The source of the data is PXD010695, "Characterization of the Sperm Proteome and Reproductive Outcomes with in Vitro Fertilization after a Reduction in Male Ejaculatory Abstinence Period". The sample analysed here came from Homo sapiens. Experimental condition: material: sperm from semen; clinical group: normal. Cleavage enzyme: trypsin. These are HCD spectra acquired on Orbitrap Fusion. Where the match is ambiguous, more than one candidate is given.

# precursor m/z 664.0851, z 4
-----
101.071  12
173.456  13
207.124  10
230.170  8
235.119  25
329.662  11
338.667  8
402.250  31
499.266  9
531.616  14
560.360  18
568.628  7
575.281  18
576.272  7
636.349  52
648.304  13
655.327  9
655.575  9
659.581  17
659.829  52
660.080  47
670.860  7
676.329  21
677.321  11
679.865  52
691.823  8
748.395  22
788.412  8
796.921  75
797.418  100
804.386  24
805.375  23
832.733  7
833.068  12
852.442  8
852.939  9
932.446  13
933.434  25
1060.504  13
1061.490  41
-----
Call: [+229.1629]-GC[+57.0215]QTQQQ[+0.9840]PHSPQNESRPSK[+229.1629]
Est. probability: 50%
Could also be: [+229.1629]-GC[+57.0215]QTQQ[+0.9840]QPHSPQNESRPSK[+229.1629] (25%); [+229.1629]-GC[+57.0215]QTQ[+0.9840]QQPHSPQNESRPSK[+229.1629] (20%)
Protein match: Sperm mitochondrial-associated cysteine-rich protein (SMCP, P49901) | Species: Homo sapiens
Peaks accounted for, assuming the first: 101.071: Q immonium, 207.124: PH-CO internal, 230.170: cleaved tag, 235.119: PH internal, 402.250: y5 2+, 499.266: y11 3+, 531.616: y12 3+, 560.360: y3, 575.281: b3, 636.349: y9 2+, 648.304: b9 2+, 659.581: precursor-H2O 4+, 659.829: precursor-NH3 4+, 660.080: precursor-NH3 4+ 13C, 670.860: y10-H2O 2+, 676.329: b4, 679.865: y10 2+, 691.823: b10 2+, 748.395: y11 2+, 788.412: y12-NH3 2+, 796.921: y12 2+, 797.418: y12 2+ 13C, 804.386: b5, 852.442: y13-H2O 2+, 852.939: y13-H2O 2+ 13C, 932.446: b6, 1061.490: b7